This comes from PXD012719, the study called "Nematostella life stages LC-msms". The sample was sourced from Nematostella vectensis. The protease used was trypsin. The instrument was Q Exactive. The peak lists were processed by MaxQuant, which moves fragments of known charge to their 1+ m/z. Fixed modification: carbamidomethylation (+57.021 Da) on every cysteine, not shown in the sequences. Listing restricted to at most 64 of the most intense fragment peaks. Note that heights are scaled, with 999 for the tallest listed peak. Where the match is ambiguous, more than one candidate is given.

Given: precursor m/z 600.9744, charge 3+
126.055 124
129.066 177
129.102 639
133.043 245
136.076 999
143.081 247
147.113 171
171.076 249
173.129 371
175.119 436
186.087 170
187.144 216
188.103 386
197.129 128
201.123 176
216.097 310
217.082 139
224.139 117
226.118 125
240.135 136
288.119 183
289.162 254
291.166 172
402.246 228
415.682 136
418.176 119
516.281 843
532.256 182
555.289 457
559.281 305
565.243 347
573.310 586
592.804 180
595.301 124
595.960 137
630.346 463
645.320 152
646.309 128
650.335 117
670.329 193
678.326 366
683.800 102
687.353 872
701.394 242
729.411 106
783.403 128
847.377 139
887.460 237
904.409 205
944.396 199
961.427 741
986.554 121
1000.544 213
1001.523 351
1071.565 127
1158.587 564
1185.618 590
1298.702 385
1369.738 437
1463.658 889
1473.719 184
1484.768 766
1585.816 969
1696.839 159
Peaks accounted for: 147.11 (y1 +K), 291.17 (y3 +GS), 516.28 (y5 +PQ), 645.32 (y6 +E), 887.46 (y8 +NK), 1000.54 (y9 +L), 1071.57 (y10 +A), 1185.62 (y11 +N), 1298.70 (y12 +L), 1369.74 (y13 +A), 1484.77 (y14 +D), 1585.82 (y15 +T), 216.10 (b2 +NT), 129.10 (y1-H2O), 188.10 (a2), 595.30 (precursor-NH3+++), 288.12 (TDA internal)
Suggested sequence: NTTDALNALNKEPQGSK (very strong)
Mods: none | Chemical formula: C74H125N23O29 | Calculated mass: 1799.9014 Da | Mass error: +0.0 ppm | Matched intensity: 34% | Precursor neutral mass: 1799.901 Da | Order not fixed by the main ion series: N1-T2, N10-K11, P13-Q14, G15-S16